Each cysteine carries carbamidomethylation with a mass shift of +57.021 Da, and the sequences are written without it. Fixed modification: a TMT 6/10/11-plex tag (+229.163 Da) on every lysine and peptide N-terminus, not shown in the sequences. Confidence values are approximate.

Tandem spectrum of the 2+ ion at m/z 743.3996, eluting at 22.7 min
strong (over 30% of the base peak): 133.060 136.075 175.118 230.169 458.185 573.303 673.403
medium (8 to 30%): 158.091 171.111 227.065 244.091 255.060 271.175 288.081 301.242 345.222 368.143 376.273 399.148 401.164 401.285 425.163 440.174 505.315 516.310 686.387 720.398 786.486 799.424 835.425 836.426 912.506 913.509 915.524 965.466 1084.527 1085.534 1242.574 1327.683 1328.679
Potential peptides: no reliable match

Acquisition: The sample was digested using trypsin. Fragmentation | HCD.